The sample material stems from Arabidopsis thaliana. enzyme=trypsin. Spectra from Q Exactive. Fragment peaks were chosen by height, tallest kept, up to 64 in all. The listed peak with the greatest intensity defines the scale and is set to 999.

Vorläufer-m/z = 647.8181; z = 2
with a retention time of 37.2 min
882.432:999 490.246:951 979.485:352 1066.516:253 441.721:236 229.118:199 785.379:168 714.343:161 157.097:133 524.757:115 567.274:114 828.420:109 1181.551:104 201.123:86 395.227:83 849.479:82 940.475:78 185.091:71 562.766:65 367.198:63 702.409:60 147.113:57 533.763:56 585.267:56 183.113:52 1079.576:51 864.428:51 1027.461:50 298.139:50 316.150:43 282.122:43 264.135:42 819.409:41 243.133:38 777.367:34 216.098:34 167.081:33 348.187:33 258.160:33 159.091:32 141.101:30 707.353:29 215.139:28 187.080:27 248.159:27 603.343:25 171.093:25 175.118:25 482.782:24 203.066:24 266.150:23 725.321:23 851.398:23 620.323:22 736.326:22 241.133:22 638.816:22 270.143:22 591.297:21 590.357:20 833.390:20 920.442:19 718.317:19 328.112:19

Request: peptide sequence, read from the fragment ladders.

From precursor m/z 647.8181 and charge 2+, the neutral mass comes to 1293.622 Da.

y ions read from the C-terminal end; the starting point is water plus a proton (19.018):
y1 147.113: +128.095 = K
y2 248.159: +101.046 = T
y3 395.227: +147.068 = F
y5 567.274: +172.047 = possibly D + G (order not shown)
y6 714.343: +147.069 = F
y8 882.432: +168.089 = possibly A + P (order not shown)
y9 979.485: +97.053 = P
y10 1066.516: +87.031 = S
y11 1181.551: +115.035 = D
Final y -> MH+: 113.08 = L/I

b ladder (N-terminus first), start = proton (1.007):
b2 229.118: +228.111 = possibly D + L/I, or E + V, or M + P (order not shown)
b3 316.150: +87.032 = S
b(n) 785.379: +469.229 = a gap, left open

From b 785.379, y 567.274 and the neutral mass: 57.02 = G
From b 785.379, y 395.227 and the neutral mass: 115.03 = D

That gives LDSP{168.089}FGDFTK; these steps do not settle the rest. L stands for leucine or isoleucine, which have the same mass.

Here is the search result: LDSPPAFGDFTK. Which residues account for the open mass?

168.089: PA, 168.090 by calculation
Calculated mass 1293.624 Da; observed 1293.622 Da.

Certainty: firm, 99%
Labelled peaks:
- y1, 147.11
- y2, 248.16
- y3, 395.23
- y5, 567.27
- y6, 714.34
- y8, 882.43
- y8++, 441.72
- y9, 979.49
- y9++, 490.25
- y10, 1066.52
- y10++, 533.76
- y11, 1181.55
- b2, 229.12
- b3, 316.15
- b8, 785.38
- y8-H2O, 864.43
- y10-H2O++, 524.76
- b3-H2O, 298.14
- a2, 201.12
- precursor-H2O++, 638.82
- int SP-CO, 157.10
- int SP-H2O, 167.08
- int SP, 185.09
- int DS, 203.07
- int PPA, 266.15
- int PPAFGD, 585.27